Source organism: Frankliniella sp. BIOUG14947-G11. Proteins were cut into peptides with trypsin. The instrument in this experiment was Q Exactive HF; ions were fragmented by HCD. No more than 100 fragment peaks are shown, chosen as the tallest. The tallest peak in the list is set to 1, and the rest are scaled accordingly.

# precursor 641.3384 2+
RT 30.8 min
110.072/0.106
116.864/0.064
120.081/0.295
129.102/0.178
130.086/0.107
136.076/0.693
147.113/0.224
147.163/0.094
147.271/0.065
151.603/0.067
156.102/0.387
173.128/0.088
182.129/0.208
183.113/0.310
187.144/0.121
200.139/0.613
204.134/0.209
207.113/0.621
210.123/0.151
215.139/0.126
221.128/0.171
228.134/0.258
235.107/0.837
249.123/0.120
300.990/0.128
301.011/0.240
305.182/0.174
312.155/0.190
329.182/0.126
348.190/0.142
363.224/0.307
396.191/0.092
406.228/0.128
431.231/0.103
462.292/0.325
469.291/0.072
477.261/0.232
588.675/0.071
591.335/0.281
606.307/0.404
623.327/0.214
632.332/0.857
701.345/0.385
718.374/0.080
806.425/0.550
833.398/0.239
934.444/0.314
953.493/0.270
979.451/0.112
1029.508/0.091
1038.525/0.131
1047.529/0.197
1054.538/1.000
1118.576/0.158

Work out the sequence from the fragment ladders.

The precursor m/z of 641.3384 at charge 2+ translates to a neutral mass of 1280.662 Da.

y series, C-terminal residue first, counted from water plus a proton (19.018):
y1 147.113: +128.095 = K
y2 204.134: +57.021 = G
y3 305.182: +101.048 = T
y4 406.228: +101.046 = T
y5 477.261: +71.033 = A
y6 606.307: +129.046 = E
y ion 806.425: +200.118 = a gap that may be L/I + S, or T + V (this step gives no order)
y ion 953.493: +147.068 = F
y ion 1054.538: +101.045 = T
From the final y ion to the whole peptide (MH+): 227.13 = a gap that may be A + R, or L/I + N, or Q + V (this step gives no order)

b series (read from the N-terminus; start 1.007, a proton):
b2 228.134: +227.127 = a gap that may be A + R, or L/I + N, or Q + V (this step gives no order)
b3 329.182: +101.048 = T

Putting the steps together: [227.127]TF[200.118]EATTGK. This is not a full sequence.

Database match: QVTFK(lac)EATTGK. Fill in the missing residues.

- QV: calculated 227.127, observed 227.127
- K(lac): calculated 200.116, observed 200.118
Whole peptide: calculated 1280.661 Da, measured 1280.662.

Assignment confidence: 90%
Explained peaks: 147.11 = y1+; 204.13 = y2+; 305.18 = y3+; 406.23 = y4+; 477.26 = y5+; 606.31 = y6+; 806.43 = y7+; 953.49 = y8+; 1054.54 = y9+; 228.13 = b2+; 329.18 = b3+; 129.10 = y1-H2O+; 130.09 = y1-NH3+; 210.12 = b2-H2O+; 312.16 = b3-NH3+; 200.14 = a2+; 632.33 = precursor-H2O++; 221.13 = internal-TF-CO; 249.12 = internal-TF; 348.19 = internal-FK(lac); 120.08 = F immonium